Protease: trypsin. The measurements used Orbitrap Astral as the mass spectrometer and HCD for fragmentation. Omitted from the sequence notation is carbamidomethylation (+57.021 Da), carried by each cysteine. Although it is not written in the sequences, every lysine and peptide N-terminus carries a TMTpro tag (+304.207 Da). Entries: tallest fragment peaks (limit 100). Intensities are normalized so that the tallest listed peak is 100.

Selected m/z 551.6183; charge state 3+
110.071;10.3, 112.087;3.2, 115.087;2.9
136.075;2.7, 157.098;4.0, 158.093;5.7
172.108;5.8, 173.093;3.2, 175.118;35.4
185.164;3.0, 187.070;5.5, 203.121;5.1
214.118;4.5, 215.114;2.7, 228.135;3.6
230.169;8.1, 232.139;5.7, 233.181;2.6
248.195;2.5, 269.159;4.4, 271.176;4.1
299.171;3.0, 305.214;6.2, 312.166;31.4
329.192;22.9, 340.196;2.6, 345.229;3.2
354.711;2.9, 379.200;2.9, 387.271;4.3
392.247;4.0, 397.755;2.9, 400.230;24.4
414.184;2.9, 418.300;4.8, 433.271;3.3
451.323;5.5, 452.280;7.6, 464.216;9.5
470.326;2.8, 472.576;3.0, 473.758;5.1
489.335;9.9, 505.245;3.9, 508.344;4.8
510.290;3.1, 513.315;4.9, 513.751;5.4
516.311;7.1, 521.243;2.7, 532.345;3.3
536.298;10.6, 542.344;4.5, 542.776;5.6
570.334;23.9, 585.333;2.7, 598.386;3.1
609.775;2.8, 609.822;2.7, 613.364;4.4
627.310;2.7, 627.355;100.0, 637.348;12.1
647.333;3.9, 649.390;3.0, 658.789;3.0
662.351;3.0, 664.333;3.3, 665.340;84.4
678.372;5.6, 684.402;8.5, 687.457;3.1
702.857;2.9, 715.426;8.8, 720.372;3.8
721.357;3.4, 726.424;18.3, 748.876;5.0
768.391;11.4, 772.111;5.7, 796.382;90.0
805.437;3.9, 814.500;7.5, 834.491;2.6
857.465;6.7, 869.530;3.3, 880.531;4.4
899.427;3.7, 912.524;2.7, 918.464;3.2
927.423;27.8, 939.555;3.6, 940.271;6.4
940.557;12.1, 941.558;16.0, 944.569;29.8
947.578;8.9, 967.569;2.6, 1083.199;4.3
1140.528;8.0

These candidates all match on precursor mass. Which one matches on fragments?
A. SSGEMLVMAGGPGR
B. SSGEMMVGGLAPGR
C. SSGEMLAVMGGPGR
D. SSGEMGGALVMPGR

Answer: B, SSGEMMVGGLAPGR. Matches (b and y ions) = 8 for A, 15 for B, 8 for C and 8 for D.

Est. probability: 99%
Peak labels: 627.355 y7, 796.382 b5, 665.340 b4, 175.118 y1, 312.166 y3-NH3, 927.423 b6, 400.230 y4, 570.334 y6, 329.192 y3, 726.424 y8, 637.348 a4, 768.391 a5, 536.298 b3, 1140.528 b9, 857.465 y9, 305.214 whole tag, 158.093 y1-NH3, 232.139 y2, 187.070 GE internal, 513.315 y5, 214.118 VGG internal, 392.247 b1, 157.098 VG internal, 647.333 b4-H2O, 899.427 a6, 228.135 GGL internal, 112.087 immonium R-NH3, 299.171 GGLA internal, 215.114 y2-NH3